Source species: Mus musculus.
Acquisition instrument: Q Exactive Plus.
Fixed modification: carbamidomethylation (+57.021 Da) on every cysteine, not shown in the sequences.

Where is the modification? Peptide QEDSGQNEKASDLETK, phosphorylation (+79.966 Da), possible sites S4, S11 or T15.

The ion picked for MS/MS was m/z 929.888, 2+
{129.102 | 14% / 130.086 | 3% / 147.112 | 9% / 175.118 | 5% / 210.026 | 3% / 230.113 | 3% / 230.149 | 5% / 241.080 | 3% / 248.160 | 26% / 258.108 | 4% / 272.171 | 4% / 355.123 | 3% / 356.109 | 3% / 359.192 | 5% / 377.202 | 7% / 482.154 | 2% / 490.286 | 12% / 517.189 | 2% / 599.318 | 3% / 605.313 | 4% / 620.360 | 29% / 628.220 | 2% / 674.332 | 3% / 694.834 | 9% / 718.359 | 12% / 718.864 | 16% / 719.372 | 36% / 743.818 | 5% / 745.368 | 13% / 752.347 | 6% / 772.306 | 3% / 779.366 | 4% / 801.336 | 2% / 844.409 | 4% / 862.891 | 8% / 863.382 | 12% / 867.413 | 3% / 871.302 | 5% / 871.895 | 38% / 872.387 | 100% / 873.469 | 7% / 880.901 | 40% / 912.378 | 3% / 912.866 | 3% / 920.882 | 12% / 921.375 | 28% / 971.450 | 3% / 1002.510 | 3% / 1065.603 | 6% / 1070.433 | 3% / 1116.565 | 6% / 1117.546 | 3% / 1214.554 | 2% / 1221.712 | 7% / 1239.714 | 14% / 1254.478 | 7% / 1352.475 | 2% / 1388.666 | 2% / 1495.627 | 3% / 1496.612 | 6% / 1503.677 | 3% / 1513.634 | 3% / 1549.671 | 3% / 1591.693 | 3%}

Putting the modification on S11 matches y2 at 248.160, y3 at 377.202 and y4 at 490.286; putting it on T15 does not. S11, not S4, is consistent with b5 at 517.189, y6 at 772.306 and y8 at 971.450. The site is S11, and the peptide is written QEDSGQNEKAS(ph)DLETK.

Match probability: 0.99
Peak labels: 147.112 (y1) | 248.160 (y2) | 377.202 (y3) | 490.286 (y4) | 605.313 (y5) | 772.306 (y6) | 971.450 (y8) | 743.818 (y13(2+)) | 801.336 (y14(2+)) | 258.108 (b2) | 517.189 (b5) | 129.102 (y1-18) | 130.086 (y1-17) | 230.149 (y2-18) | 359.192 (y3-18) | 674.332 (y6-98) | 745.368 (y7-98) | 873.469 (y8-98) | 1002.510 (y9-98) | 1116.565 (y10-98) | 1388.666 (y13-98) | 694.834 (y13-98(2+)) | 1503.677 (y14-98) | 752.347 (y14-98(2+)) | 241.080 (b2-17) | 355.123 (b3-18) | 356.109 (b3-17) | 628.220 (b6-17) | 871.302 (b8-17) | 1070.433 (b10-17) | 1352.475 (b12-17) | 1513.634 (b14-98) | 230.113 (a2) | 880.901 (precursor-98(2+)) | 920.882 (precursor-18(2+)) | 921.375 (precursor-17(2+))